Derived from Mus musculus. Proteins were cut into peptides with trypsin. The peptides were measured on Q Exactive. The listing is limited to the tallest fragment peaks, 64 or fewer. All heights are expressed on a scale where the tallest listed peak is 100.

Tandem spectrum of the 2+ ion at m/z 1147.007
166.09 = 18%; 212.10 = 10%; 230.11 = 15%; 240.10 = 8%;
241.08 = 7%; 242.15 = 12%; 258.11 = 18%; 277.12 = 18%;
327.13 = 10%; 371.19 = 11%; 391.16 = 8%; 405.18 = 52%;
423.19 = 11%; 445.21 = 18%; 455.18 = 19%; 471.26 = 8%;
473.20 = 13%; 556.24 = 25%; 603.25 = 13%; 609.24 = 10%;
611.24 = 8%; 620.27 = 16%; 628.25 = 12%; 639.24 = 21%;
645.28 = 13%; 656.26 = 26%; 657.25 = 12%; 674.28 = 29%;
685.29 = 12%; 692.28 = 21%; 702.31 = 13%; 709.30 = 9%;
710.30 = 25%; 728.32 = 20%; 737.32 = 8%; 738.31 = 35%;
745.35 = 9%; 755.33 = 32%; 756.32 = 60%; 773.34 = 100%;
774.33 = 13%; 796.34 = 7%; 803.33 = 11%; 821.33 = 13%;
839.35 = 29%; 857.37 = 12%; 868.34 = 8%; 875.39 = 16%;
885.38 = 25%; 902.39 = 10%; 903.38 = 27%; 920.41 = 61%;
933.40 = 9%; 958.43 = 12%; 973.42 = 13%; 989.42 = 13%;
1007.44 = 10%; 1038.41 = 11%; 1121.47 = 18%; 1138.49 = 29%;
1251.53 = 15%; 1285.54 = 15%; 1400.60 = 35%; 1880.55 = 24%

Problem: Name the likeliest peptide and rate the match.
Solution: AGAEGSSNVFSMFDQTQIQEF (very strong)

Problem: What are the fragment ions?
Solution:
166.09,y1
423.19,y3
473.20,b6
674.28,b8
773.34,b9
920.41,b10
1007.44,b11
1138.49,b12
1400.60,b14
277.12,y2-H2O
405.18,y3-H2O
455.18,b6-H2O
656.26,b8-H2O
657.25,b8-NH3
755.33,b9-H2O
756.32,b9-NH3
902.39,b10-H2O
903.38,b10-NH3
989.42,b11-H2O
1121.47,b12-NH3
445.21,a6
745.35,a9
212.10,int QT-H2O
230.11,int QT
240.10,int QE-H2O
242.15,int QI
258.11,int QE
371.19,int IQE
391.16,int FDQ
471.26,int QTQI